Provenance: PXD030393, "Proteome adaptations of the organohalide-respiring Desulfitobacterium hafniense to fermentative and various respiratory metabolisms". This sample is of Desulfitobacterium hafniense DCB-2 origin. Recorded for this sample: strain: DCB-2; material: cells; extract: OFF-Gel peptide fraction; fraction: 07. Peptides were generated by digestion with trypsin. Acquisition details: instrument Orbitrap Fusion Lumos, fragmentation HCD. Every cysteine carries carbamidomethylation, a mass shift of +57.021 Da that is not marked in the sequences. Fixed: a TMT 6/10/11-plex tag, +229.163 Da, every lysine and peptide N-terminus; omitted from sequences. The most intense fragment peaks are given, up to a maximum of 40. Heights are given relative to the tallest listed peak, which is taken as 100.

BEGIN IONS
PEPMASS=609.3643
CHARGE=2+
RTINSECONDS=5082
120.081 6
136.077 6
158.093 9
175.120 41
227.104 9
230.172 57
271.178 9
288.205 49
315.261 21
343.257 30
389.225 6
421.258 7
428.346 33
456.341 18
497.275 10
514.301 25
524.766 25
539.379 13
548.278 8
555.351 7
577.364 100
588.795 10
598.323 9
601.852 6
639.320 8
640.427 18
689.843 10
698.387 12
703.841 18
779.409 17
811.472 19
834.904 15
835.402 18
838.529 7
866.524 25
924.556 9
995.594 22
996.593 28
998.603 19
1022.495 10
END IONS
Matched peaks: 175.120 (y1); 288.205 (y2); 514.301 (y4); 343.257 (b1); 456.341 (b2); 158.093 (y1-NH3); 271.178 (y2-NH3); 497.275 (y4-NH3); 598.323 (y5-NH3); 698.387 (y6-CH4SO); 811.472 (y7-CH4SO); 539.379 (b3-CH4SO); 640.427 (b4-CH4SO); 866.524 (b6-CH4SO); 315.261 (a1); 428.346 (a2); 577.364 (precursor-CH4SO^2+); 230.172 (intact tag)
Putative peptide: LIM(+15.99)TPELR (almost certain)
Calculated monoisotopic mass: 1216.7052 Da
Backbone bonds with an ion: 5 of 7
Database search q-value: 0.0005
Taxon: Desulfitobacterium hafniense
Residues the ladder does not order: M3-T4, P5-E6